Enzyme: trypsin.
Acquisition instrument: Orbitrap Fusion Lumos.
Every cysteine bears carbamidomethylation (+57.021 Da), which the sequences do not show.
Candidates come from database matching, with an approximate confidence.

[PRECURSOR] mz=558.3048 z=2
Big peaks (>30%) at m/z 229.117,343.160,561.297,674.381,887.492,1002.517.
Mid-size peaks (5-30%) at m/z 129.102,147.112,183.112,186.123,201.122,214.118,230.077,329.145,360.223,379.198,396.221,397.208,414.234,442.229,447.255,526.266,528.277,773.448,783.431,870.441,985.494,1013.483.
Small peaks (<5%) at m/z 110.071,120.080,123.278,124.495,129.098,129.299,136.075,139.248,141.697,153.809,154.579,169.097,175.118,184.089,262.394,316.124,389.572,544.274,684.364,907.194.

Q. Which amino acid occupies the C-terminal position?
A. Lysine, i.e. K.

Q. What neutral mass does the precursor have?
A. First m/z − 1.00728, then × 2: 1114.595 Da.

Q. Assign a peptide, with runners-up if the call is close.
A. IDNVINSGGVK
How sure: very strong

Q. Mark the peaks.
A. 147.11 -> y1, 360.22 -> y4, 447.26 -> y5, 561.30 -> y6, 674.38 -> y7, 773.45 -> y8, 887.49 -> y9, 1002.52 -> y10, 229.12 -> b2, 343.16 -> b3, 442.23 -> b4, 129.10 -> y1-H2O, 544.27 -> y6-NH3, 985.49 -> y10-NH3, 201.12 -> a2, 414.23 -> a4, 186.12 -> internal-NV-CO, 214.12 -> internal-NV, 230.08 -> internal-DN, 316.12 -> internal-NSGG, 329.15 -> internal-DNV

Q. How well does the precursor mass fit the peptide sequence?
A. The error is -2.9 ppm relative to the theoretical m/z of 558.3064.

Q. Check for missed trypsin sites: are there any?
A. No.

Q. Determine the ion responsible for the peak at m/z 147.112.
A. The ion y1 gives the peak at m/z 147.112; it corresponds to the last residue (K), charge 1+.

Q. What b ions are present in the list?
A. b2, b3 and b4.